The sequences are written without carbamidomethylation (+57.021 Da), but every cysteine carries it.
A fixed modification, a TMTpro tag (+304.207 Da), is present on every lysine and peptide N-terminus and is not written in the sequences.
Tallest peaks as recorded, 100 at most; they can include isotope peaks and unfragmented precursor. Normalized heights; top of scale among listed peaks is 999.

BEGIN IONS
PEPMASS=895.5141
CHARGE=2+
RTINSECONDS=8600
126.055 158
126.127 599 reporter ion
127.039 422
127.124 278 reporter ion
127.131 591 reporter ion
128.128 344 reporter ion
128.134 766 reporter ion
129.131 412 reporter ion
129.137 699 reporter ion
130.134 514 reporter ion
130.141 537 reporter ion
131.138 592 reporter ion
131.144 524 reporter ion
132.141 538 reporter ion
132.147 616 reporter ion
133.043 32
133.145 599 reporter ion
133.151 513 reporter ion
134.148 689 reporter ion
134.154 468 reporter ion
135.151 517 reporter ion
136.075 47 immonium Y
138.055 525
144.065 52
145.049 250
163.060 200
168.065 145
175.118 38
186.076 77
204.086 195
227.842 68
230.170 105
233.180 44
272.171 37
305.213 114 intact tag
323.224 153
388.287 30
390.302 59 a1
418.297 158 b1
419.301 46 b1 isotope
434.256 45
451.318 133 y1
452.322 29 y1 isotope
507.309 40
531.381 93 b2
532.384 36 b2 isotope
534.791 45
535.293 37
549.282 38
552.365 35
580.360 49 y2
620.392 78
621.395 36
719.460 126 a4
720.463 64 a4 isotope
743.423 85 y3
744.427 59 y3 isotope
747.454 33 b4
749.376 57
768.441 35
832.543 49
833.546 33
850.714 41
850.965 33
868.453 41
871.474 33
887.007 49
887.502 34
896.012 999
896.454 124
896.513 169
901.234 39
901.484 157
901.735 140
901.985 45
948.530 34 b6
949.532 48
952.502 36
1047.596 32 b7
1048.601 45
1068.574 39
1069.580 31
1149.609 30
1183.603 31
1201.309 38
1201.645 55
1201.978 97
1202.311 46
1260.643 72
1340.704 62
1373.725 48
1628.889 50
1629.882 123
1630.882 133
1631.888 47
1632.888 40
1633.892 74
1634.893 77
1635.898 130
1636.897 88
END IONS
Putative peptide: LISENSVYEK (prob. 99%)
Modified residues: only the fixed ones; Molecular formula: C68[13C]14H134N14[15N]4O25; Share of listed intensity explained: 63%; Bonds covered: 7 of 9; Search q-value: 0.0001; From protein: Chromatin assembly factor 1 subunit A (CHAF1A, Q13111); Location: 801-810; Taxon: Homo sapiens; Precursor neutral mass: 1789.014 Da

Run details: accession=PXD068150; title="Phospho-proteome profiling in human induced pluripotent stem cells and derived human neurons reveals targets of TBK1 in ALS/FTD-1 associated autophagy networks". Biological source: Homo sapiens. The study identifies TBK1 phosphorylation targets linked to ALS/FTD by comparing isogenic induced pluripotent stem cell lines with different TBK1 genotypes, both as proliferating stem cells and as induced excitatory neurons. Samples were multiplexed with TMTpro 18-plex labels and analysed by phosphoproteomics normalised to protein abundance. Experimental condition: method: TMTpro 18-plex, Orbitrap HCD MS2. The protease here was trypsin. Which fragmentation method? HCD.